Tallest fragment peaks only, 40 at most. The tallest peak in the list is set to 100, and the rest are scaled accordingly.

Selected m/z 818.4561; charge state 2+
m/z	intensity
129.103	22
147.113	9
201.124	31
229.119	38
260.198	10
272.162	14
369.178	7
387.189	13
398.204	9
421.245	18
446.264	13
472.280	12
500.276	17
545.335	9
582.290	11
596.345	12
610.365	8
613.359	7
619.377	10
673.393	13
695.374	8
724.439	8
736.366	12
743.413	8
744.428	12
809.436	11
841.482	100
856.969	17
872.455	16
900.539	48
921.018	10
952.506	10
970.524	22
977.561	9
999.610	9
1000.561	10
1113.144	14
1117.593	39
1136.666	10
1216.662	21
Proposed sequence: TPATEHVPVIMLTAR [0.60]
Neutral mass: 1634.898 Da
Ions assigned: 900.539 [y8] | 736.366 [b7] | 809.436 [prec-H2O++] | 1136.666 [y10] | 999.610 [y9]
Another precursor seems to contribute: VETGIIKPGDKVVFEPAGAVGEIK [z=3] - 147.113 [y1] | 229.119 [b2] | 260.198 [y2] | 387.189 [b4] | 446.264 [y4] | 613.359 [b6] | 673.393 [y7] | 744.428 [y8] | 841.482 [y9] | 970.524 [y10] | 1117.593 [y11] | 1216.662 [y12]

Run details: The study covers Nitratidesulfovibrio vulgaris str. Hildenborough and Methanococcus maripaludis S2. Recorded for this sample: material: whole cells; medium: CCMA medium, anaerobic, 37 °C; time: stationary phase. Digestion of the proteins employed trypsin. Peptides were fragmented with HCD and the spectra were recorded on Orbitrap Exploris 480.